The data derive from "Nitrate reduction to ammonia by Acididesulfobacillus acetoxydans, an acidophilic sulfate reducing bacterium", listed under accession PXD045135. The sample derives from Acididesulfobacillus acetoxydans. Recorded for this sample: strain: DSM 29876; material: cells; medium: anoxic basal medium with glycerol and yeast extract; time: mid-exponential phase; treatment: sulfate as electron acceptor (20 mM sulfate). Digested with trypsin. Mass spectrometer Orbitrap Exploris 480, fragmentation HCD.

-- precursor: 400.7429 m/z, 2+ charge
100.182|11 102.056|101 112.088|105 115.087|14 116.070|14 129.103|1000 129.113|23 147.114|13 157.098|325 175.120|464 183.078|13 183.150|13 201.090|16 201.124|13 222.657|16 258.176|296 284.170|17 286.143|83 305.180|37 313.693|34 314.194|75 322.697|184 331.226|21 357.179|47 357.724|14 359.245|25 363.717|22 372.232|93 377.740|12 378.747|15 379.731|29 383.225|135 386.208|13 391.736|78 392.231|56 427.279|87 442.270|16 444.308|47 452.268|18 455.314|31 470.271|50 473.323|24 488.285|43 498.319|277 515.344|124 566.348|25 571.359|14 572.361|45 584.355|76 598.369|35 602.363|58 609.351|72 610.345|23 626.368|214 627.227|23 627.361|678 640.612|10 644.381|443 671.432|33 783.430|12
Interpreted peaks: {"imm(E)": 102.056, "imm(R-NH3)": 112.088, "a2": 129.103, "imm(R)": 129.113, "b2": 157.098, "y1": 175.120, "internal EA-H2O": 183.078, "internal EA": 201.090, "y4^2": 258.176, "b3": 286.143, "y5-H2O^2": 313.693, "y2-NH3": 314.194, "y5^2": 322.697, "y2": 331.226, "b4": 357.179, "y6-NH3^2": 363.717, "y6^2": 372.232, "prec-H2O^2": 391.736, "prec-NH3^2": 392.231, "y3-NH3": 427.279, "a5": 442.270, "y3": 444.308, "b5": 470.271, "y4-NH3": 498.319, "y4": 515.344, "a6": 598.369, "b6": 626.368, "y5-NH3": 627.361, "y5": 644.381}
Sequence: GVEALRR, probability 0.99
Elemental formula: C33H61N13O10 | Calculated mass: 799.4664 Da | Mass error: +6.0 ppm | Backbone bonds with an ion: 6 of 6 | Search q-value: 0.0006 | Protein match: Ribosome-recycling factor (frr, A0A8S0WHA8) | Position in protein: 16-22 | Protein's organism: Acididesulfobacillus acetoxydans